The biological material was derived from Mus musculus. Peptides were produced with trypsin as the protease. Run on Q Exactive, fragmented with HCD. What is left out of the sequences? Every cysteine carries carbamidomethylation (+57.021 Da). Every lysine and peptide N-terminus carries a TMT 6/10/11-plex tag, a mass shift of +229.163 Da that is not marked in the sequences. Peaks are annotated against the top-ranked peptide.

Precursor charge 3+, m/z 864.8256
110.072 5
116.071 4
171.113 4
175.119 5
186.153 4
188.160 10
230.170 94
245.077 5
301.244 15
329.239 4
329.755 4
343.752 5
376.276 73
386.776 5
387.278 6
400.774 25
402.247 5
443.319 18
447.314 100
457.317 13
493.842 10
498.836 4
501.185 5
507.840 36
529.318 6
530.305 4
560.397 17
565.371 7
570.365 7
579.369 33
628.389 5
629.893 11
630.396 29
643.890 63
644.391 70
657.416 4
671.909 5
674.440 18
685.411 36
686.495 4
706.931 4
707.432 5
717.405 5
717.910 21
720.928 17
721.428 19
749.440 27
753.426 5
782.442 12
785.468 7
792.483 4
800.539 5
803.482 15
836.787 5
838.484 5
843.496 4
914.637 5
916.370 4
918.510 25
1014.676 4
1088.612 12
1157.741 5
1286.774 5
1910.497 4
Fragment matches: int GL (171.113), intact tag (230.170), int DE (245.077), a1 (301.244), b1 (329.239), b2^2+ (343.752), y1 (376.276), b3^2+ (400.774), y5^2+ (402.247), y2 (447.314), b4^2+ (457.317), b5-18^2+ (498.836), b5^2+ (507.840), y3 (560.397), b6-18^2+ (570.365), b6^2+ (579.369), b7^2+ (643.890), b7^2+ isotope (644.391), y4-17 (657.416), y4 (674.440), b2 (686.495), b8^2+ (717.405), y5-18 (785.468), b3 (800.539), y5 (803.482), parent-64^3+ (843.496), y6 (918.510), b5 (1014.676), y8 (1088.612), b6 (1157.741), b7 (1286.774)
Proposed peptide: VKNLTE[Methyl]EM[Oxidation]AGLDENIAK (90%)
Matched intensity: 68% | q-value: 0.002 | Order taken from the database: G10-L11